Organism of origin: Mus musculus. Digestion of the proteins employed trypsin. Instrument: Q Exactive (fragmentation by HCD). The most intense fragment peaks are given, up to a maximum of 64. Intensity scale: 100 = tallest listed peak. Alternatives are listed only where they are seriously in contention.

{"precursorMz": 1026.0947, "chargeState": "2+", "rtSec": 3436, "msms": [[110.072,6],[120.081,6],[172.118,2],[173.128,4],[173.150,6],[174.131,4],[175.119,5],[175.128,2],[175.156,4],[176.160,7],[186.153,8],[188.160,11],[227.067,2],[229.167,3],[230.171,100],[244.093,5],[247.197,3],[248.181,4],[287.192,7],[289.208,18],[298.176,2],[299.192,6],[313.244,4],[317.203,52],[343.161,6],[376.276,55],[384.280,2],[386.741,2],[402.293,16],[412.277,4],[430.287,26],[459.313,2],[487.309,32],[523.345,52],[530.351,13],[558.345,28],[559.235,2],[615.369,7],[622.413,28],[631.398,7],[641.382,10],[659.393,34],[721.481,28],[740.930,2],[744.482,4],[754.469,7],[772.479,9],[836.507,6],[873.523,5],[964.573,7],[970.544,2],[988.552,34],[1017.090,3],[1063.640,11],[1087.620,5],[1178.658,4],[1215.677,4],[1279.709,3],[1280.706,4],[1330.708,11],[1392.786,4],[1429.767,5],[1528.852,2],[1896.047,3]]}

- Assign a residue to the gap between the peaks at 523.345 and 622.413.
  Here the gap is 99.068, a match for valine (V) with its residue mass of 99.068.

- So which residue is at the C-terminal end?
  K = lysine.

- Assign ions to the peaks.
  376.276 y1 | 523.345 y2 | 622.413 y3 | 721.481 y4 | 836.507 y5 | 964.573 y6 | 1063.640 y7 | 1178.658 y8 | 1279.709 y9 | 1392.786 y10 | 317.203 b1 | 430.287 b2 | 487.309 b3 | 558.345 b4 | 659.393 b5 | 772.479 b6 | 873.523 b7 | 988.552 b8 | 1087.620 b9 | 1215.677 b10 | 1330.708 b11 | 1429.767 b12 | 1528.852 b13 | 412.277 b2-H2O | 641.382 b5-H2O | 754.469 b6-H2O | 970.544 b8-H2O | 289.208 a1 | 402.293 a2 | 459.313 a3 | 530.351 a4 | 631.398 a5 | 744.482 a6 | 1017.090 precursor-H2O++ | 244.093 internal QD | 343.161 internal DVQ | 120.081 imm F | 230.171 intact tag | 1280.706 y9 iso1

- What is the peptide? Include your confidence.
    (tmt)-SIGATLTDVQDVVFK(tmt) - 99%

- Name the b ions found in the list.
  b1, b2, b3, b4, b5, b6, b7, b8, b9, b10, b11, b12 and b13.

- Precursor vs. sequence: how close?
  Compared with the calculated m/z (1026.0931), the error amounts to +1.6 ppm.

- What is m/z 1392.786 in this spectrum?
  The peak at m/z 1392.786 belongs to y10, i.e. the last 10 residues (LTDVQDVVFK), charge 1+.

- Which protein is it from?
  Intermembrane lipid transfer protein VPS13A (Vps13a, Q5H8C4), residues 2802 to 2816.